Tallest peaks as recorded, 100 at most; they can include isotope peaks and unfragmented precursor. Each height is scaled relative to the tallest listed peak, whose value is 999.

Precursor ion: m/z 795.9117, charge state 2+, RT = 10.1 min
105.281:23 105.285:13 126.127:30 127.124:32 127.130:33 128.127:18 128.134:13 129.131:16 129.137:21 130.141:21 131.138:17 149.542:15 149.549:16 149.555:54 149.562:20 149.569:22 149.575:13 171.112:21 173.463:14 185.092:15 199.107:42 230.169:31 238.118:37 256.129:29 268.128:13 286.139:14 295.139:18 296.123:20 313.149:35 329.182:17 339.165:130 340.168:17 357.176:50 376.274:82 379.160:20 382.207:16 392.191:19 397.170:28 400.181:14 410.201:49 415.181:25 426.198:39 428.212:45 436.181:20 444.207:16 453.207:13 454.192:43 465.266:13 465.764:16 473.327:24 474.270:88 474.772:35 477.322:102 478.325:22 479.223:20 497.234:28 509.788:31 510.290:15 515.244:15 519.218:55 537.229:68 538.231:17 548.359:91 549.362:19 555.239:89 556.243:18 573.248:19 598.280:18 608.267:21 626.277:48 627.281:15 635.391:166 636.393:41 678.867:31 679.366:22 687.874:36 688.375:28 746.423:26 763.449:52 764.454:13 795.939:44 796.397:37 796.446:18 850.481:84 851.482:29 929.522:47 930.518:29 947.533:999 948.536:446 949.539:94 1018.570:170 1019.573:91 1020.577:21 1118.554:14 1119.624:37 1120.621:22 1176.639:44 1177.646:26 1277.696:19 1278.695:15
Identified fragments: y1 at 376.274, y2 at 477.322, y3 at 548.359, y4 at 635.391, y5 at 763.449, y6 at 850.481, y7 at 947.533, y7^2+ at 474.270, y8 at 1018.570, y8^2+ at 509.788, y9 at 1119.624, y10 at 1176.639, y11 at 1277.696, y12^2+ at 687.874, b4 at 415.181, b6 at 573.248, y5-NH3 at 746.423, y7-H2O at 929.522, y7-H2O^2+ at 465.266, y12-H2O^2+ at 678.867, b3-H2O at 296.123, b4-H2O at 397.170, b5-H2O at 454.192, b6-H2O at 555.239, b7-H2O at 626.277, a3 at 286.139, internal PT-CO at 171.112, internal SP at 185.092, internal PT at 199.107, internal PTG-H2O at 238.118, internal PTG at 256.129, internal PSQ-H2O at 295.139, internal PSQ at 313.149, internal PTGT at 357.176, internal PSQS at 400.181, internal PTGTA at 428.212, whole tag at 230.169, reporter ion at 126.127, reporter ion at 127.124, reporter ion at 127.130, reporter ion at 128.127, reporter ion at 128.134, reporter ion at 129.131, reporter ion at 129.137, reporter ion at 130.141, reporter ion at 131.138, y7^2+ isotope at 474.772, y2 isotope at 478.325, y8^2+ isotope at 510.290, y3 isotope at 549.362, b6-H2O isotope at 556.243, b7-H2O isotope at 627.281, y4 isotope at 636.393, y12-H2O^2+ isotope at 679.366, y12^2+ isotope at 688.375, y5 isotope at 764.454, y6 isotope at 851.482, y7-H2O isotope at 930.518, y7 isotope at 948.536, y7 2nd isotope at 949.539, y8 isotope at 1019.573, y8 2nd isotope at 1020.577, y9 isotope at 1120.621, y10 isotope at 1177.646, y11 isotope at 1278.695
Match: (ac)-SSPTGTAPSQSATK(tmt)
ID confidence: 0.99
Alternatives: nothing close
Mods: acetylation on the N-terminus and a TMT 6/10/11-plex tag on K14
Chemical formula: C63[13C]4H112N17[15N]O26
Calculated mass: 1589.8100 Da
Error: -0.7 ppm
Cleavages seen: 12 of 13
From protein: choline-phosphate cytidylyltransferase (CTHT_0045960, G0S9I0)
Location: 2-15
Protein's organism: Chaetomium thermophilum
Observed mass: 1589.809 Da

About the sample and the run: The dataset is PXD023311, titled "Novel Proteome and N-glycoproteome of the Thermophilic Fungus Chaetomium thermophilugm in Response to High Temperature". The sample derives from Thermochaetoides thermophila. Conditions of this sample: strain: CGMCC 3.17990; material: mycelium; medium: CCM medium; time: 3 days growth; temperature: 30, 50 and 55 °C mixed in one TMT set; fraction: 10. The digesting enzyme was trypsin. Spectra were recorded on Q Exactive Plus using HCD fragmentation.